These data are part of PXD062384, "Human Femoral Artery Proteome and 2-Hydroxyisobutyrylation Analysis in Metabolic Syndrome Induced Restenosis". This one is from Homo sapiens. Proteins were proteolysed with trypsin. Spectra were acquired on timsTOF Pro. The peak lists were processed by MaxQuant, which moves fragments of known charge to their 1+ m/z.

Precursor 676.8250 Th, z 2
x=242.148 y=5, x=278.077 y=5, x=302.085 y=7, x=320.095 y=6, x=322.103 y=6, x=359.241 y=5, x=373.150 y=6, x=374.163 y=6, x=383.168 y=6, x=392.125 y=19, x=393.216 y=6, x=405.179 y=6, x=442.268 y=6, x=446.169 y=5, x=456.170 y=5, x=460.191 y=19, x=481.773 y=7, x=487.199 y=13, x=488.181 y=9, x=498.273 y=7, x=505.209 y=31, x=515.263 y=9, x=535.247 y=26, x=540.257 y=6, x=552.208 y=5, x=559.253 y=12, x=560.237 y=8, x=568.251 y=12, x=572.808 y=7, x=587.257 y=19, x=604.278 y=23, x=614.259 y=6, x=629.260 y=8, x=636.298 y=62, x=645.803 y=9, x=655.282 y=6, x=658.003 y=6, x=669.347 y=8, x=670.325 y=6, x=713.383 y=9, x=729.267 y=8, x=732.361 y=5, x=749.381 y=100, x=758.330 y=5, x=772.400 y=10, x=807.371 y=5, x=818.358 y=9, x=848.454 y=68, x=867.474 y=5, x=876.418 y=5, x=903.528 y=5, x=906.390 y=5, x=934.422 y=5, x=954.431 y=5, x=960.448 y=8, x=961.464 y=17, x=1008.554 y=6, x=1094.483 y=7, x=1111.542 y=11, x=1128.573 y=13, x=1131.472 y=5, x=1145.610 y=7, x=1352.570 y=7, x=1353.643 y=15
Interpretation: CSSNLVLTGSSER
P(correct): 0.99
Mods: none
Monoisotopic mass: 1351.6402 Da
Precursor error: -3.5 ppm
Bonds covered: 5 of 12
Protein: Complement C2 (C2, P06681)
Neutral mass: 1351.635 Da
Fragment ions: 392.125: b(4); 487.199: b(5)-H2O; 488.181: b(5)-NH3; 505.209: b(5); 535.247: y(5); 572.808: y(11)-H2O(2+); 587.257: b(6)-NH3; 604.278: b(6); 636.298: y(6); 732.361: y(7)-NH3; 749.381: y(7); 848.454: y(8)